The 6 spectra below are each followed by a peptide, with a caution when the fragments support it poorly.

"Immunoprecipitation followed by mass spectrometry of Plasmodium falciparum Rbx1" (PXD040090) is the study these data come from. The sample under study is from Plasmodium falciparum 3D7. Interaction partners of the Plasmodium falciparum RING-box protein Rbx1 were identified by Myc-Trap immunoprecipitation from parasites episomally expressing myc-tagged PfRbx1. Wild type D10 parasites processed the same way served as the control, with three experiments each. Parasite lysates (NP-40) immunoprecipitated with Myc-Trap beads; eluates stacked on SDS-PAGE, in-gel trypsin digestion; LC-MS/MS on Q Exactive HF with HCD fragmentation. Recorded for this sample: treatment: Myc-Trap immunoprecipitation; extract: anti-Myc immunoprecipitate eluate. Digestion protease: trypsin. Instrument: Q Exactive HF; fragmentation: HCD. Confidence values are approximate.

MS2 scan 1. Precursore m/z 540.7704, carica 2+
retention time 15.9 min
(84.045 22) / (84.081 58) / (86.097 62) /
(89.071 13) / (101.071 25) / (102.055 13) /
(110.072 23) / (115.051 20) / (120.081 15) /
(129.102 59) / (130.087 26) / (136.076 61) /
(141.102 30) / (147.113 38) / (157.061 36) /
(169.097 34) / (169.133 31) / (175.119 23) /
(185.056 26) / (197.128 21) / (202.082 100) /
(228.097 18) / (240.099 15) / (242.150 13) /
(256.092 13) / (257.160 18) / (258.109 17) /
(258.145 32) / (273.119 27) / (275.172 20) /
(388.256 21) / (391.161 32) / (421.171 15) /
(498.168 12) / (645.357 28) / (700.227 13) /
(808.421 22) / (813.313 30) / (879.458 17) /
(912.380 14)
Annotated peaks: 147.113 = y1 +K, 275.172 = y2 +Q, 388.256 = y3 +L, 645.357 = y5 +EQ, 808.421 = y6 +Y, 879.458 = y7 +A, 202.082 = b2 +SN, 273.119 = b3 +A, 129.102 = y1-H2O, 130.087 = y1-NH3, 257.160 = y2-H2O, 258.145 = y2-NH3, 185.056 = b2-NH3, 256.092 = b3-NH3, 240.099 = int EQ-H2O, 242.150 = int QL, 258.109 = int EQ, 421.171 = int YEQ, 84.045 = immonium E-H2O, 84.081 = immonium K-NH3, 86.097 = immonium L/I, 101.071 = immonium Q, 102.055 = immonium E, 136.076 = immonium Y
Putative peptide: SNAYEQLQK - 0.99
Precursor mass error: +1.4 ppm
Organism: Plasmodium falciparum

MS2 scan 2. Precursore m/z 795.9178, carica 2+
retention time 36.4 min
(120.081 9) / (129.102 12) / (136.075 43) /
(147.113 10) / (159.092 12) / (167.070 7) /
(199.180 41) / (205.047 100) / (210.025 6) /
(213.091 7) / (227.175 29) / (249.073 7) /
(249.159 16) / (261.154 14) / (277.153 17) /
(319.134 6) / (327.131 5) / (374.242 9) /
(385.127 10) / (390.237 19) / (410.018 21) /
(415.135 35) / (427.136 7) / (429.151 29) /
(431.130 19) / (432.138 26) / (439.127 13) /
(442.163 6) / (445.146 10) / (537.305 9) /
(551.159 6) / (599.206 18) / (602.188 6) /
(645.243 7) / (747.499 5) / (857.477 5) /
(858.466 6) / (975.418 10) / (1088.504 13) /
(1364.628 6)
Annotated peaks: 147.113 = y1 +K, 261.154 = y2 +N, 374.242 = y3 +I, 537.305 = y4 +Y, 975.418 = y7 +C(+57.02)DY, 1088.504 = y8 +L, 227.175 = b2 +LI, 390.237 = b3 +Y, 129.102 = y1-H2O, 199.180 = a2, 439.127 = int C(+57.02)DY, 442.163 = int DYY, 602.188 = int C(+57.02)DYY, 136.075 = immonium Y
Putative peptide: LIYLLC(+57.02)DYYINK - 0.99
Precursor mass error: +2.9 ppm
Organism: Plasmodium falciparum

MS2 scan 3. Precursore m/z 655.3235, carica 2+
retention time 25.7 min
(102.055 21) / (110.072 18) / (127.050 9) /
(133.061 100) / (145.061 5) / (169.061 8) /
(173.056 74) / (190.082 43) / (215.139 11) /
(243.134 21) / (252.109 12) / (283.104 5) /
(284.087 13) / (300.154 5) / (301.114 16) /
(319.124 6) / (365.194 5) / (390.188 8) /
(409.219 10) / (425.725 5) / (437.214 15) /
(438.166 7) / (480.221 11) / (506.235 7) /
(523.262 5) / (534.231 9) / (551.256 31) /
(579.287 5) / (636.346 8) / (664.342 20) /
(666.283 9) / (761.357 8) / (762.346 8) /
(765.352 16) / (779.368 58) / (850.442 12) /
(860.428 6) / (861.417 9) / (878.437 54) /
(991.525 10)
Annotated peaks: no ion series assigned
Putative peptide: unknown

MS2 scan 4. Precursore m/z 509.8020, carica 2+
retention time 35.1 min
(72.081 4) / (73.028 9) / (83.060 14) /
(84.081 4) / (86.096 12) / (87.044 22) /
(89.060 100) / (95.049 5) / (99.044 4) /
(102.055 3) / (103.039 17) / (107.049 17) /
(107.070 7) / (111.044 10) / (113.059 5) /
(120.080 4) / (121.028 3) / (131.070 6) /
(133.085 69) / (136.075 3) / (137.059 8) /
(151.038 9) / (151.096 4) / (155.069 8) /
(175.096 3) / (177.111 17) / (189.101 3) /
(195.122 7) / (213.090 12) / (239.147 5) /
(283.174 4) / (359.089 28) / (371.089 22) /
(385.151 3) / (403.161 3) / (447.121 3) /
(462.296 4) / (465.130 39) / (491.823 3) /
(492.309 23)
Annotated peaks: no ion series assigned
Putative peptide: no peptide assigned

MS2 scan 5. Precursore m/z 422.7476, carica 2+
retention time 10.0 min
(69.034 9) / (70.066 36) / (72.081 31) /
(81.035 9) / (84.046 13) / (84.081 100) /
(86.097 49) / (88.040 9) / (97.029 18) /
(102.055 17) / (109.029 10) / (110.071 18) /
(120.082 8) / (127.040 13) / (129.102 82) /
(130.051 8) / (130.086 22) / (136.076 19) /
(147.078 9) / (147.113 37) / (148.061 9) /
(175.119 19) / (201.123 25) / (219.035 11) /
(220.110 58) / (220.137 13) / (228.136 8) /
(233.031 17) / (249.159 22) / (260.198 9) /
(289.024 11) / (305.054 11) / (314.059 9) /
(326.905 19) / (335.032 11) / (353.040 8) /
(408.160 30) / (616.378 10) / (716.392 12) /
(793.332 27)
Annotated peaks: 147.113 = y1 +K, 260.198 = y2 +L, 716.392 = y6, 129.102 = y1-H2O, 130.086 = y1-NH3, 84.081 = immonium K-NH3, 86.097 = immonium L/I, 88.040 = immonium D
Putative peptide: KINDNLK - 0.45; KNDNLLK - 0.10; KINNDLK - 0.10

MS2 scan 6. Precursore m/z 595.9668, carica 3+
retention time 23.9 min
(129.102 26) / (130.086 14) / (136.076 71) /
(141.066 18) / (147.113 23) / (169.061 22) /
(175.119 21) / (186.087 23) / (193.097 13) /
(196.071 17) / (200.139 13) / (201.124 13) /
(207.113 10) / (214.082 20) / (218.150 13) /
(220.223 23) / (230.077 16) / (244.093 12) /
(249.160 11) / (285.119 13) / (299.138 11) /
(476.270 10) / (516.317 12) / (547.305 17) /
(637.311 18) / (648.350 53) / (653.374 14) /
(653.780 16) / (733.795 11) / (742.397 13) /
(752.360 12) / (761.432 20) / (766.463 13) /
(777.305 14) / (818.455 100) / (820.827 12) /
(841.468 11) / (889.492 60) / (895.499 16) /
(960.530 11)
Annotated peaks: 147.113 = y1 +K, 218.150 = y2 +A, 516.317 = y5 +NAL, 653.374 = y6 +H, 766.463 = y7 +L, 895.499 = y8 +E, 186.087 = b2 +AN, 129.102 = y1-H2O, 130.086 = y1-NH3, 200.139 = y2-H2O, 201.124 = y2-NH3, 169.061 = b2-NH3, 136.076 = immonium Y
Putative peptide: ANEGYENIELHNALAK - 0.90
Precursor mass error: +5.2 ppm
Organism: Plasmodium falciparum